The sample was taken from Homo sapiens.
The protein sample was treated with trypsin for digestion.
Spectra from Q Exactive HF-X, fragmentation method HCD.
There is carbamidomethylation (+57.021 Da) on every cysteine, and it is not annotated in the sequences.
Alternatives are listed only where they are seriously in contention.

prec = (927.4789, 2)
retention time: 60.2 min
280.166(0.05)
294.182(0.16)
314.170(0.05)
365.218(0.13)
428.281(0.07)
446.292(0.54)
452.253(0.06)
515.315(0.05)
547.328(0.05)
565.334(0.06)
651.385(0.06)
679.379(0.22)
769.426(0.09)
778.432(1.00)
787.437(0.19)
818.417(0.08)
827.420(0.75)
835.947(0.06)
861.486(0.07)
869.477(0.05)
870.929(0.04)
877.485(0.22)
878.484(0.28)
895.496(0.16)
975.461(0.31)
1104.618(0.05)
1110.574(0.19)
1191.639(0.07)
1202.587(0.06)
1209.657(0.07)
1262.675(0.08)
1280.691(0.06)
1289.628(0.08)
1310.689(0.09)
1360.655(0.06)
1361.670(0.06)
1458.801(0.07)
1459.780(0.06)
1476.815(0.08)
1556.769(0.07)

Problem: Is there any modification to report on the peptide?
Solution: Yes. On the peptide: phosphorylation on S14 and a SILAC label on K18.

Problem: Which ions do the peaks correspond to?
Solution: 446.292 [y4]; 975.461 [y8]; 1202.587 [y11]; 1289.628 [y12]; 1360.655 [y13]; 1556.769 [y15]; 827.420 [y16++]; 870.929 [y17++]; 565.334 [b6]; 428.281 [y4-H2O]; 515.315 [y5-H3PO4]; 877.485 [y8-H3PO4]; 1104.618 [y11-H3PO4]; 1191.639 [y12-H3PO4]; 1262.675 [y13-H3PO4]; 1458.801 [y15-H3PO4]; 778.432 [y16-H3PO4++]; 818.417 [y16-H2O++]; 280.166 [b3-H2O]; 547.328 [b6-H2O]; 861.486 [b10-H2O]; 1310.689 [b14-H3PO4]; 878.484 [p-H3PO4++]; 294.182 [int PPV]; 365.218 [int PPVA]; 452.253 [int PPVAS]

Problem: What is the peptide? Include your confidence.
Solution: LSPPVASGGIPHQS[Phospho]PPTK[Label:2H(4)]
Reliability: 99%

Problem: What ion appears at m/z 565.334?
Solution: Peak at m/z 565.334, assigned b6: the first 6 residues (LSPPVA), charge 1+.

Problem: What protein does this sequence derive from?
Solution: Msx2-interacting protein (SPEN, Q96T58), residues 2480 to 2497.